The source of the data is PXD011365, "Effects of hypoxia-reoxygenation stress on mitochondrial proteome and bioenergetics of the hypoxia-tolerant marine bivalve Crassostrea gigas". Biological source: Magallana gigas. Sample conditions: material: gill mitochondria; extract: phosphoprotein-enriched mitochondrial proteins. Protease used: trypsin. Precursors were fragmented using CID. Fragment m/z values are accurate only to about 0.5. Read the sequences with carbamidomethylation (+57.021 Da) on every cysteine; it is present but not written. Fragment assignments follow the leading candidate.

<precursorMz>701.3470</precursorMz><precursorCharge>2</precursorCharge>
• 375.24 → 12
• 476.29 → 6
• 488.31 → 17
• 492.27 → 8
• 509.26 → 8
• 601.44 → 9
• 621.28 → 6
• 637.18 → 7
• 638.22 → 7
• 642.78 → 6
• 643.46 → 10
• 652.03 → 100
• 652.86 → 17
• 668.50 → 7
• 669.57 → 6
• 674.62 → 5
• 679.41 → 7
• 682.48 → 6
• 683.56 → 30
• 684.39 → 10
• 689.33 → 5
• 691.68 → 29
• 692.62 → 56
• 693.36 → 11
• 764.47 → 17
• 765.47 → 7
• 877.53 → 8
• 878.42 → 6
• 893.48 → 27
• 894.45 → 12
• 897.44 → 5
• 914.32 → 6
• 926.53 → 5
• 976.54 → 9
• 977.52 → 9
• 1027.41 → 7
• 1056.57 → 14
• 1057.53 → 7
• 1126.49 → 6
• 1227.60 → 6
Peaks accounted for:
y(3) 375.24
y(4) 488.31
y(5) 601.44
y(6) 764.47
y(7) 893.48
y(8) 1056.57
b(5) 509.26
b(6) 638.22
b(8) 914.32
b(9) 1027.41
b(10) 1126.49
b(5)-17 492.27
b(6)-17 621.28
b(8)-17 897.44
precursor-18^2 692.62
y(6) isotope 765.47
y(7) isotope 894.45
y(8) isotope 1057.53
Interpretation: SSGNYEYIIVEK (high, 99%)
Molecular formula: C63H96N14O22; Calculated mass: 1400.6824 Da; Share of listed intensity explained: 43%; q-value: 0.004; Protein match: Enoyl-CoA hydratase, mitochondrial (A0A8W8ICD2); Location: 35-46; Protein's organism: Magallana gigas; Neutral mass: 1400.679 Da; Cleavage: one end was not made by the enzyme